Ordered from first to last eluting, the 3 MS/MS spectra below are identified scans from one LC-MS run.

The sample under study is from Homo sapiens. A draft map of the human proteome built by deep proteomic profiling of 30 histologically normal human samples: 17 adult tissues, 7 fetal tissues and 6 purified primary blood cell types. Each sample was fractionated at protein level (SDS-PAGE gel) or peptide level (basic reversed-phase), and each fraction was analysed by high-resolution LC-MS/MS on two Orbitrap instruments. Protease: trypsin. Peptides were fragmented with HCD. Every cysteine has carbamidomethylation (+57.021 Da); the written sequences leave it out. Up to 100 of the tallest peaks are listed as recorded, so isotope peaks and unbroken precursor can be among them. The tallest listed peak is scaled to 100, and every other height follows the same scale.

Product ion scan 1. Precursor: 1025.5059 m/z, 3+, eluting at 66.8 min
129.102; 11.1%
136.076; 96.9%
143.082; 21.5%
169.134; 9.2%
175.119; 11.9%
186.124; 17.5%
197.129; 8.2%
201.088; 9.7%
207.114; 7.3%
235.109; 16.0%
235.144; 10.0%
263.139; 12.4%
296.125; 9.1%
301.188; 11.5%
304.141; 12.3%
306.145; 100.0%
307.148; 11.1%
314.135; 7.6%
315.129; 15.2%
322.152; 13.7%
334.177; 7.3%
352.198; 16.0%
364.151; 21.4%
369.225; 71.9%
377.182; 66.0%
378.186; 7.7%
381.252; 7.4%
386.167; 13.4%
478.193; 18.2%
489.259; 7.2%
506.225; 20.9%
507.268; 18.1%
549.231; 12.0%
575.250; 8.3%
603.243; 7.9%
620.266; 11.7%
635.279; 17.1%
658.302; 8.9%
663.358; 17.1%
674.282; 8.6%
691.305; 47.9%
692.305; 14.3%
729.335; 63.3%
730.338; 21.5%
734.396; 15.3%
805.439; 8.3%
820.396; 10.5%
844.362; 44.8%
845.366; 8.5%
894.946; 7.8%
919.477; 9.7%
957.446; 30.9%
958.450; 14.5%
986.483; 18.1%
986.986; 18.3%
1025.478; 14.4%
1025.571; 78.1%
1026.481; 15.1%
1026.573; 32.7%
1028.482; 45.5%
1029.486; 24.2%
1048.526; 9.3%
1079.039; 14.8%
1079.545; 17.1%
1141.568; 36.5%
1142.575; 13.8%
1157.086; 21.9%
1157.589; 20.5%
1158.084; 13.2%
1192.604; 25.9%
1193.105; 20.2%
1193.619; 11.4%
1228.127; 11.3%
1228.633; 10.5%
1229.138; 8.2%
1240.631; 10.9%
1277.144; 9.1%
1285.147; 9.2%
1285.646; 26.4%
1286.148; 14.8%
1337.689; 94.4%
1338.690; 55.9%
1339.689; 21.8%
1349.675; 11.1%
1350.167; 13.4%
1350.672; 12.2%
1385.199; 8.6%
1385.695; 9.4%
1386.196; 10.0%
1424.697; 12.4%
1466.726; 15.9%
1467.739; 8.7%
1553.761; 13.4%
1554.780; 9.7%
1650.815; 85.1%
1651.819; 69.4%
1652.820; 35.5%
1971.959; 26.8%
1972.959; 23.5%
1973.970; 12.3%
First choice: (carb)-VYAENAAGVGKPSHPSEPVLAIDACEPPR
P(correct): 0.99
Close rivals: -
Taxon: Homo sapiens
Matched peaks: 306.145 is b_2, 136.076 is imm Y, 1337.689 is y_12, 1650.815 is y_15, 369.225 is y_3, 1651.819 is y_15 13C, 377.182 is b_3, 729.335 is y_6, 1338.690 is y_12 13C, 691.305 is b_6, 1028.482 is y_9, 844.362 is y_7, 1141.568 is y_10, 1652.820 is y_15 13C2, 957.446 is y_8, 1971.959 is y_18, 1285.646 is y_25²⁺ 13C, 1192.604 is y_23²⁺, 1029.486 is y_9 13C, 1972.959 is y_18 13C, 1157.086 is y_22²⁺, 1339.689 is y_12 13C2, 143.082 is b_1, 730.338 is y_6 13C, 364.151 is internal YAE, 506.225 is b_4, 1157.589 is y_22²⁺ 13C, 1193.105 is y_23²⁺ 13C, 986.986 is y_18²⁺ 13C, 478.193 is internal YAEN, 986.483 is y_18²⁺, 186.124 is internal GK, 1079.545 is y_20²⁺ 13C, 635.279 is internal PSHPSE, 352.198 is y_3-NH3, 235.109 is internal YA, 1466.726 is y_13, 315.129 is internal AEN, 1079.039 is y_20²⁺, 1286.148 is y_25²⁺ 13C2, 958.450 is y_8 13C, 692.305 is b_6 13C, 1142.575 is y_10 13C, 322.152 is internal PSH, 1350.167 is y_26²⁺ 13C, 386.167 is internal AENA, 1553.761 is y_14, 1158.084 is y_22²⁺ 13C2, 1424.697 is b_14, 304.141 is internal PSH-H2O, 1973.970 is y_18 13C2, 1350.672 is y_26²⁺ 13C2, 175.119 is y_1, 620.266 is b_5, 1228.127 is y_24²⁺, 1349.675 is y_26²⁺, 307.148 is b_2 13C, 1240.631 is y_11, 1228.633 is y_24²⁺ 13C, 201.088 is internal AE, 1285.147 is y_25²⁺, 169.134 is internal PV-CO, 296.125 is internal PSE-H2O, 658.302 is y_5, 1467.739 is y_13 13C, 674.282 is b_6-NH3, 845.366 is y_7 13C, 1229.138 is y_24²⁺ 13C2, 197.129 is internal PV, 603.243 is b_5-NH3, 378.186 is b_3 13C, 314.135 is internal PSE, 381.252 is internal PVLA, 207.114 is internal YA-CO

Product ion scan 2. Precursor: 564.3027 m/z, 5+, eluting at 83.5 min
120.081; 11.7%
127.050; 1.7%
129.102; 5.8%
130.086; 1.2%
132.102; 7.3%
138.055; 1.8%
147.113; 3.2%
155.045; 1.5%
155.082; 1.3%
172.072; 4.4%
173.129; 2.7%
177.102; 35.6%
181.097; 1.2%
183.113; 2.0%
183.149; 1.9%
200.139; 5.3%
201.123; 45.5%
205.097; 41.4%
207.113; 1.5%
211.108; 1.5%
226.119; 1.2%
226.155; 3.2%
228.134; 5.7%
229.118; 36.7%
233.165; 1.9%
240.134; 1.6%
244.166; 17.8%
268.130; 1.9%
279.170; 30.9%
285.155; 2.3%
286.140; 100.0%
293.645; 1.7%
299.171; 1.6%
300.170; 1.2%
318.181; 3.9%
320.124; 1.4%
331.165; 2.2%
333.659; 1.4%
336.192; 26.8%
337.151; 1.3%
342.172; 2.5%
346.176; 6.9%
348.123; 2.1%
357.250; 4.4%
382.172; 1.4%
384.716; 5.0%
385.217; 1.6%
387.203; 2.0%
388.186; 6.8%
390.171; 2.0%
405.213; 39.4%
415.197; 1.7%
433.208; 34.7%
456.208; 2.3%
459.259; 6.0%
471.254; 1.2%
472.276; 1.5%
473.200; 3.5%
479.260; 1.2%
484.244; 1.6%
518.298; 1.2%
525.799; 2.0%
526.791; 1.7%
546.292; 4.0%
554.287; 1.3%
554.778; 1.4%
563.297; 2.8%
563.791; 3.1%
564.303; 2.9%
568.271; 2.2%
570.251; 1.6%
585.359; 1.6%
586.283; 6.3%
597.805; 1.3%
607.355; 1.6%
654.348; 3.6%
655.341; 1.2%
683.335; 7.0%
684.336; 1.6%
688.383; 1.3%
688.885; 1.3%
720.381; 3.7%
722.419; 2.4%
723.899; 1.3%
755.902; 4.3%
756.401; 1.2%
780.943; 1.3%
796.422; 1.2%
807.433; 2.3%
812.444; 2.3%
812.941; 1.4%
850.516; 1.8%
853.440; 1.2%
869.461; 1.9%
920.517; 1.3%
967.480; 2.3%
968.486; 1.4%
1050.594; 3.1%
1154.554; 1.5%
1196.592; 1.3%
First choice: LNKDDPIGNINLAM(ox)EIAEKHLDIPK
P(correct): 0.99
Close rivals: -
Taxon: Homo sapiens
Matched peaks: 244.166 is y_2, 683.335 is b_6, 586.283 is b_5, 129.102 is y_1-H2O, 228.134 is b_2, 200.139 is a_2, 357.250 is y_3, 755.902 is y_13²⁺, 720.381 is y_12²⁺, 654.348 is b_12²⁺, 147.113 is y_1, 226.155 is y_2-H2O, 1050.594 is y_9, 564.303 is parent⁵⁺, 342.172 is b_6²⁺, 722.419 is y_6, 812.444 is y_14²⁺, 967.480 is b_9, 568.271 is b_5-H2O, 525.799 is y_9²⁺, 869.461 is y_15²⁺, 850.516 is y_7, 293.645 is b_5²⁺, 585.359 is y_5, 484.244 is b_9²⁺, 684.336 is b_6 13C, 472.276 is y_4, 211.108 is b_2-NH3, 812.941 is y_14²⁺ 13C, 968.486 is b_9 13C, 333.659 is b_6-NH3²⁺, 597.805 is b_11²⁺, 723.899 is y_13-CH4SO²⁺, 688.885 is y_12-CH4SO²⁺ 13C, 688.383 is y_12-CH4SO²⁺, 756.401 is y_13²⁺ 13C, 655.341 is a_6, 853.440 is b_8, 796.422 is b_7, 471.254 is b_4, 130.086 is y_1-NH3

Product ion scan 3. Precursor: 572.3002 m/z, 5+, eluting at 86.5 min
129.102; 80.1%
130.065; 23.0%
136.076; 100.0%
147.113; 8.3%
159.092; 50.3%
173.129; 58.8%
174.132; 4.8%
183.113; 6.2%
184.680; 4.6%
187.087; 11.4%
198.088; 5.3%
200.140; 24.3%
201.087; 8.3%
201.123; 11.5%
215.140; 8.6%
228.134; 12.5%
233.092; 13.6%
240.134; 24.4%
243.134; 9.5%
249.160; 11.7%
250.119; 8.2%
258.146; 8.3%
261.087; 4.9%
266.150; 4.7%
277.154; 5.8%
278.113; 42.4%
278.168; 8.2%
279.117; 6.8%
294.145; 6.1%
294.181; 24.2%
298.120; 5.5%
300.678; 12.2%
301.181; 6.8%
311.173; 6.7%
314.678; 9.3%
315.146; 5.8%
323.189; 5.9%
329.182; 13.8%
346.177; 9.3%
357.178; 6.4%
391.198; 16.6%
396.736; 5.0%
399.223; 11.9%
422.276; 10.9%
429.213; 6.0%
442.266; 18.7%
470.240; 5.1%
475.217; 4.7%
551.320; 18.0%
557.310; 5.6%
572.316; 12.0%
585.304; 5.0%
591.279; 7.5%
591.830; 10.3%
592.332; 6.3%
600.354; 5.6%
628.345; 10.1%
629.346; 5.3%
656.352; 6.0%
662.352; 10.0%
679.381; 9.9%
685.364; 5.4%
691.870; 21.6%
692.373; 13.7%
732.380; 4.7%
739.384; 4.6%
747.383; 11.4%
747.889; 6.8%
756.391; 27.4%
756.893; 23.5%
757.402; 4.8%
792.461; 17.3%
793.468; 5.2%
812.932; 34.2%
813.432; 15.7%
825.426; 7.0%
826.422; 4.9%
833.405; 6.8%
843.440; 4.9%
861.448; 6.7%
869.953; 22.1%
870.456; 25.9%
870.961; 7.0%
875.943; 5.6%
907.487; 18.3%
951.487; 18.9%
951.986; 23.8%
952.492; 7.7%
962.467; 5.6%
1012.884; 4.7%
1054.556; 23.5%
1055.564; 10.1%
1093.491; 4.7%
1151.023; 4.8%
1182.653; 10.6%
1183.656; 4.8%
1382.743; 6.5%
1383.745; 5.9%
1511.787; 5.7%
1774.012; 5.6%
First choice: AKELWQSIYNLEAEKFDLQEKFK
P(correct): 0.99
Close rivals: -
Taxon: Homo sapiens
Matched peaks: 136.076 is imm Y, 129.102 is y_1-H2O, 173.129 is internal SI-CO, 159.092 is imm W, 278.113 is internal YN, 812.932 is y_13²⁺, 870.456 is y_14²⁺ 13C, 240.134 is internal KE-H2O, 200.140 is b_2, 294.181 is y_2, 951.986 is y_15²⁺ 13C, 1054.556 is y_8, 869.953 is y_14²⁺, 691.870 is y_11²⁺, 951.487 is y_15²⁺, 442.266 is b_4, 907.487 is y_7, 551.320 is y_4, 792.461 is y_6, 391.198 is internal IYN, 813.432 is y_13²⁺ 13C, 329.182 is b_3, 692.373 is y_11²⁺ 13C, 228.134 is internal NL, 201.123 is internal SI, 747.383 is y_12-H2O²⁺, 422.276 is y_3, 1182.653 is y_9, 591.830 is y_9²⁺, 628.345 is b_5, 1055.564 is y_8 13C, 662.352 is y_5-NH3, 679.381 is y_5, 243.134 is internal EL, 314.678 is b_5²⁺, 215.140 is internal EL-CO, 258.146 is internal KE, 147.113 is y_1, 201.087 is internal EA, 250.119 is internal YN-CO, 952.492 is y_15²⁺ 13C2, 825.426 is b_7-H2O, 870.961 is y_14²⁺ 13C2, 279.117 is internal YN 13C, 747.889 is y_12-H2O²⁺ 13C, 861.448 is y_14-NH3²⁺, 311.173 is b_3-H2O, 1382.743 is y_11, 357.178 is internal NLE, 592.332 is y_9²⁺ 13C, 183.113 is b_2-NH3, 656.352 is y_10²⁺, 429.213 is internal ELW, 1383.745 is y_11 13C, 277.154 is y_2-NH3, 315.146 is internal WQ, 1511.787 is y_12, 557.310 is internal KELW, 600.354 is a_5, 629.346 is b_5 13C, 793.468 is y_6 13C, 396.736 is y_6²⁺, 826.422 is b_7-H2O 13C, 843.440 is b_7, 1183.656 is y_9 13C, 174.132 is internal SI-CO 13C, 739.384 is b_6-NH3